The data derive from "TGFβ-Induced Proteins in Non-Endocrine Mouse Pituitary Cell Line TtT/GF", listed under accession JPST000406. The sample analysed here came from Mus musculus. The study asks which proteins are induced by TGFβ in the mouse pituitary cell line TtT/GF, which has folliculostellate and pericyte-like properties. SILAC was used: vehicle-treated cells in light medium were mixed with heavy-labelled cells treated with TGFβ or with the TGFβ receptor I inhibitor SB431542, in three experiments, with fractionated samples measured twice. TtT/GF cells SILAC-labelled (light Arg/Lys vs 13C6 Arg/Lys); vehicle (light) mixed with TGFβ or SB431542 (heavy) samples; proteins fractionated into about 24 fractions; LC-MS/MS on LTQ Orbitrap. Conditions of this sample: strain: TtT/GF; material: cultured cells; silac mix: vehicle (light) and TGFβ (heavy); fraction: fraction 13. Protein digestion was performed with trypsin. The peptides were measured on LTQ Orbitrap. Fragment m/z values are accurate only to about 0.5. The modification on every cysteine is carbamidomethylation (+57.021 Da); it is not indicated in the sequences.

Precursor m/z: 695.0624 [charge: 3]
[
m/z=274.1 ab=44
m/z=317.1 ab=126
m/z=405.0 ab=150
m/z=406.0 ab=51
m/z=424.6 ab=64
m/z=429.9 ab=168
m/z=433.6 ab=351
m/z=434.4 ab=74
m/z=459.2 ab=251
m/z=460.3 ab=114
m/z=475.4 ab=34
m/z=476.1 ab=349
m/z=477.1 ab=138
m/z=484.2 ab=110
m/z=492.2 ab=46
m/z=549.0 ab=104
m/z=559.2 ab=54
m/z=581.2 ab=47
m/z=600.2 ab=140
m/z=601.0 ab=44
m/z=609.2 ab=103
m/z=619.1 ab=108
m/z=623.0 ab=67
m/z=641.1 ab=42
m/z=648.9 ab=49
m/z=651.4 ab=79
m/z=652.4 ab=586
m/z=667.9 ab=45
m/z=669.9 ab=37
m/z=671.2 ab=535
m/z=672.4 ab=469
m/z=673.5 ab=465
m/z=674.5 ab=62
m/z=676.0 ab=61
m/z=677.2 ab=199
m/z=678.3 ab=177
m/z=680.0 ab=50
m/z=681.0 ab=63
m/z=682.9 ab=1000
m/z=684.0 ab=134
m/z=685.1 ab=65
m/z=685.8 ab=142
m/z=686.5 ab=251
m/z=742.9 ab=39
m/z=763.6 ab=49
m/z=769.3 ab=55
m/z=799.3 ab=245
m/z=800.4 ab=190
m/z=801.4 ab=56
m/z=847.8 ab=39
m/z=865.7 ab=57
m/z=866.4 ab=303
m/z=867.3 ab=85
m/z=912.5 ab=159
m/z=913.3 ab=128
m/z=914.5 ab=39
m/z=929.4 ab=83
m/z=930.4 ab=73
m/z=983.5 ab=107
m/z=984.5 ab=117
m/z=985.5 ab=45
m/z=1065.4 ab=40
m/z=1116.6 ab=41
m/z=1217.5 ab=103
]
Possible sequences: unassigned
Observed mass: 2082.165 Da